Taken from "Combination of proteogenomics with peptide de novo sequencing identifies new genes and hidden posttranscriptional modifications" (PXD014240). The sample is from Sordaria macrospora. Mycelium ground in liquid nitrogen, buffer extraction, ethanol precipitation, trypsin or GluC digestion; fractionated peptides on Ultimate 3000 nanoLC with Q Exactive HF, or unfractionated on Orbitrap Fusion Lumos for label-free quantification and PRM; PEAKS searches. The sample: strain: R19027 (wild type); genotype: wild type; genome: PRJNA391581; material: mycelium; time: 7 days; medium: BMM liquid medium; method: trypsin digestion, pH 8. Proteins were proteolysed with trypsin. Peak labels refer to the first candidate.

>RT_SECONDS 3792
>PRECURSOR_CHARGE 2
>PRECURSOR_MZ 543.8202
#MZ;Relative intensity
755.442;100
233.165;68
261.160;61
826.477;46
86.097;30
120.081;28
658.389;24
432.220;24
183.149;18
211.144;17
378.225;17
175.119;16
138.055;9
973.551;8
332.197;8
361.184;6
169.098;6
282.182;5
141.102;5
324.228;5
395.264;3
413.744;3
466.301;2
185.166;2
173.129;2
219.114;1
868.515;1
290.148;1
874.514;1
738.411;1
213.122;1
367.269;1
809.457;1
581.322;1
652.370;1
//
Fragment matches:
y1 +R: 175.119
y2 +D: 290.148
y3 +A: 361.184
y4 +A: 432.220
y6 +LL: 658.389
y7 +P: 755.442
y7^2: 378.225
y8 +A: 826.477
y8^2: 413.744
y9 +F: 973.551
b2 +LF: 261.160
b3 +A: 332.197
y7-NH3: 738.411
y8-NH3: 809.457
a2: 233.165
int(AP-CO): 141.102
int(AP): 169.098
int(PL-CO): 183.149
int(PL): 211.144
int(FA): 219.114
int(APL): 282.182
int(PLL): 324.228
int(APLL): 395.264
int(PLLAA): 466.301
immonium L/I: 86.097
immonium F: 120.081
Rank 1: LFAPLLAADR (0.99)
Chemical formula: C51H83N13O13 | Precursor error: +2.3 ppm | Intensity explained: 96% | Bond coverage: 8 of 9 | Source protein: tRNA pseudouridine(55) synthase (SMACR_04434, A0A8S9A656) | Protein positions: 45-54 | Protein's organism: Sordaria macrospora | Precursor neutral mass: 1085.626 Da